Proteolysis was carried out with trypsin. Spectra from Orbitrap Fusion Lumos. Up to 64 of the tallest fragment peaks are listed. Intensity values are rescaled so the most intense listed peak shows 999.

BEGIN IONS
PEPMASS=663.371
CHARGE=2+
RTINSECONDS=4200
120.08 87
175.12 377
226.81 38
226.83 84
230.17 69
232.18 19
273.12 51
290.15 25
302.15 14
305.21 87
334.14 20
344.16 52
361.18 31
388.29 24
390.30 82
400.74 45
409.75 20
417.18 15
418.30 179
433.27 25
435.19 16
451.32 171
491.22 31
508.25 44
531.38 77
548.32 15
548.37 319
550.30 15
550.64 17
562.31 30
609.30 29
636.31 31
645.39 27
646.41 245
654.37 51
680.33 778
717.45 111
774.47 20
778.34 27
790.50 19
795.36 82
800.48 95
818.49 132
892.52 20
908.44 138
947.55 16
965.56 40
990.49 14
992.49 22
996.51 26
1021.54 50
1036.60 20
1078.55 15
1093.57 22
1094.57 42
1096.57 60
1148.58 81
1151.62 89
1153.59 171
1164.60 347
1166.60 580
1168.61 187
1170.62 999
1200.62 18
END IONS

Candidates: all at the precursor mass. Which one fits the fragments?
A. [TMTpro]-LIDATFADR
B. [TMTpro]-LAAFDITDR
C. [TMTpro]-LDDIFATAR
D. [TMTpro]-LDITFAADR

A, namely [TMTpro]-LIDATFADR.

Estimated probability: 0.99
Peak annotations:
175.12 → y1
290.15 → y2
361.18 → y3
508.25 → y4
609.30 → y5
680.33 → y6
795.36 → y7
908.44 → y8
418.30 → b1
531.38 → b2
646.41 → b3
717.45 → b4
818.49 → b5
965.56 → b6
1036.60 → b7
1151.62 → b8
273.12 → y2-NH3
344.16 → y3-NH3
491.22 → y4-NH3
778.34 → y7-NH3
800.48 → b5-H2O
947.55 → b6-H2O
390.30 → a1
790.50 → a5
654.37 → precursor-H2O++
334.14 → internal-FAD
435.19 → internal-DATF
120.08 → immonium F
305.21 → tag ion